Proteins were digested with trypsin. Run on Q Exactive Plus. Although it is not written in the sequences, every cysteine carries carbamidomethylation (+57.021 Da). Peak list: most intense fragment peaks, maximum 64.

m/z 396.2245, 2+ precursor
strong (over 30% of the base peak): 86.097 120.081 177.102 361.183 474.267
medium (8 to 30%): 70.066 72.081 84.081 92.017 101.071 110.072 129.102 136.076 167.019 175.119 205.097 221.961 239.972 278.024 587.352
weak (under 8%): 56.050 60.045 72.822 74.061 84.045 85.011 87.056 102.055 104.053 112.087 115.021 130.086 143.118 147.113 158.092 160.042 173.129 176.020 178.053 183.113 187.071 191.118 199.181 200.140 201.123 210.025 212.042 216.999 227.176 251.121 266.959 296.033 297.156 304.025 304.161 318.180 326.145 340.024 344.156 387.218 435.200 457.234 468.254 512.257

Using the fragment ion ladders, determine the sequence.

The 2+ precursor at m/z 396.2245 corresponds to a neutral mass of 790.434 Da.

y series, read from the C-terminus, beginning at water plus a proton (19.018):
y1 175.119: +156.101 = R
y2 304.161: +129.042 = E
y3 361.183: +57.022 = G
y4 474.267: +113.084 = L/I
y5 587.352: +113.085 = L/I
Gap from the last y ion to MH+: 204.09 = a gap that fits F + G (order open)

Stepping through the b ions from the N-terminus, beginning from a proton (1.007):
b2 205.097: +204.090 = a gap that fits F + G (order open)
b3 318.180: +113.083 = L/I

What the steps support is <gap 204.090>LLGER; they leave the rest open. Each L may be isoleucine.

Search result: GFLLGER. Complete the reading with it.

- GF: calculated 204.090, observed 204.090
Its calculated mass is 790.434 Da, and the precursor gives 790.434.

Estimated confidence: 0.98
Fragment ions: {"86.097": "Imm-L/I", "177.102": "a2", "120.081": "Imm-F", "474.267": "y4", "361.183": "y3", "587.352": "y5", "205.097": "b2", "175.119": "y1", "199.181": "internal LL-CO", "318.180": "b3", "84.045": "Imm-E-H2O", "102.055": "Imm-E", "344.156": "y3-NH3", "304.161": "y2", "158.092": "y1-NH3", "227.176": "internal LL", "387.218": "p-H2O^2", "112.087": "Imm-R-NH3", "187.071": "internal GE"}